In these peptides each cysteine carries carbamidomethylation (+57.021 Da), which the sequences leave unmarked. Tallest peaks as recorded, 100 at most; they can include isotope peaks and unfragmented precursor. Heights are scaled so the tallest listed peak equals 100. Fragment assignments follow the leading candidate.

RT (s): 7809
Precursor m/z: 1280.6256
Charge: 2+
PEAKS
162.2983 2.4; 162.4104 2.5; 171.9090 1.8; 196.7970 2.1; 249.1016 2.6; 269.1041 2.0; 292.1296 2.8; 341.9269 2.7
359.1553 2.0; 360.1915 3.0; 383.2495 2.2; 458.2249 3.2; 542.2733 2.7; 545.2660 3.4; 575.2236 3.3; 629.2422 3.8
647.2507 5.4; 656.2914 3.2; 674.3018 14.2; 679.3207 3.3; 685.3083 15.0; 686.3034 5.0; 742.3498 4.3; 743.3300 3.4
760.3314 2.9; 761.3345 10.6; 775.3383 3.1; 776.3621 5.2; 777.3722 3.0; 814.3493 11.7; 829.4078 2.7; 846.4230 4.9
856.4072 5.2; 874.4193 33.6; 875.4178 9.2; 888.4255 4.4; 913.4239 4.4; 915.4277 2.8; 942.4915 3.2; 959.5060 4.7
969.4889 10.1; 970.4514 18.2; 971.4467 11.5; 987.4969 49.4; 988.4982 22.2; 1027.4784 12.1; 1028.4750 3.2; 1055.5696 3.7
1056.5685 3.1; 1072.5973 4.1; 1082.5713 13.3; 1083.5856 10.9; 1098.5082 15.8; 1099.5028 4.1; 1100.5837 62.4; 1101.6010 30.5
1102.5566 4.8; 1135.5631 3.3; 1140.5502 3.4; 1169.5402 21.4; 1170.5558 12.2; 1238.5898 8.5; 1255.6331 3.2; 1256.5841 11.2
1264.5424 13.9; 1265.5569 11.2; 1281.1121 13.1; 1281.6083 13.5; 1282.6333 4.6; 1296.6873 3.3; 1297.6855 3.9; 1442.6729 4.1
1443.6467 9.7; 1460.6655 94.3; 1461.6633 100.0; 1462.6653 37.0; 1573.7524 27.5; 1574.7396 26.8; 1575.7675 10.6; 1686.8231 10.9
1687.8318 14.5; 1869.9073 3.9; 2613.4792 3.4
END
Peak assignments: 292.1296 y2 | 685.3083 y6 | 814.3493 y7 | 913.4239 y8 | 970.4514 y9 | 1264.5424 y11 | 1460.6655 y13 | 1573.7524 y14 | 1686.8231 y15 | 458.2249 b4 | 545.2660 b5 | 674.3018 b6 | 761.3345 b7 | 874.4193 b8 | 987.4969 b9 | 1100.5837 b10 | 1296.6873 b12 | 1442.6729 y13-H2O | 1443.6467 y13-NH3 | 1869.9073 y17-NH3 | 656.2914 b6-H2O | 743.3300 b7-H2O | 856.4072 b8-H2O | 969.4889 b9-H2O | 1082.5713 b10-H2O | 846.4230 a8 | 959.5060 a9 | 1072.5973 a10 | 359.1553 int. KDD | 360.1915 int. PVY | 875.4178 b8 iso1 | 971.4467 y9 iso1 | 988.4982 b9 iso1 | 1297.6855 b12 iso1 | 1461.6633 y13 iso1 | 1462.6653 y13 iso2 | 1687.8318 y15 iso1
Candidate: VKDDSESLLLPVYMGVEHNAASW
Confidence: secure
Competing matches: n/a
Elemental formula: C114H174N28O37S; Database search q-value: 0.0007; From protein: Major outer membrane protein (Bd0427, Q6MQN4); Protein positions: 259-281; Precursor neutral mass: 2559.237 Da; Peptide ends: one end was not made by the enzyme

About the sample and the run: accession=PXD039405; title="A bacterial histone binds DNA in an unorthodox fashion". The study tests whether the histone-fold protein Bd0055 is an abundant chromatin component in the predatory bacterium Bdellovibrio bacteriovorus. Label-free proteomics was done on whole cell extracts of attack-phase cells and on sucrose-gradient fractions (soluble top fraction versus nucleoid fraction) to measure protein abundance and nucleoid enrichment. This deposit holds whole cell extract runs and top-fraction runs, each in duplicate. Recorded for this sample: organism: Bdellovibrio bacteriovorus; material: cells; extract: whole cell extract; method: Q Exactive, HCD, 120 min gradient. Cleavage enzyme: trypsin. Precursor fragmentation: HCD.